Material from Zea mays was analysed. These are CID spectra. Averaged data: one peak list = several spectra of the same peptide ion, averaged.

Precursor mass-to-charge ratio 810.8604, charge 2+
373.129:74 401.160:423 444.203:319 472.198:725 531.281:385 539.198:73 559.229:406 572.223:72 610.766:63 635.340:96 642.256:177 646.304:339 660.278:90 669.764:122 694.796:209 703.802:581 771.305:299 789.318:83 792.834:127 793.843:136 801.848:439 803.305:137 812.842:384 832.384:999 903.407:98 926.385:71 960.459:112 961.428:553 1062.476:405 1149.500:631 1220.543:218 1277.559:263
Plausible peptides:
* DVEGASTEWDDIQR, probability 99%
Elemental formula: C67H101N19O28 | Calculated monoisotopic mass: 1619.7063 Da | Explained intensity: 84% | Cleavages seen: 9 of 13 | Stretches of unproven order: D1-V2, D11-R14
Interpreted peaks:
  832.384 y(6)
  472.198 b(5)
  1149.500 y(9)
  703.802 y(12)^2
  961.428 y(7)
  801.848 precursor-H2O^2
  401.160 b(4)
  559.229 b(6)
  1062.476 y(8)
  531.281 y(4)
  646.304 y(5)
  444.203 a(5)
  771.305 b(8)-H2O
  1277.559 y(11)
  1220.543 y(10)
  694.796 y(12)-H2O^2
  642.256 b(7)-H2O
  660.278 b(7)
  789.318 b(8)
  610.766 y(10)^2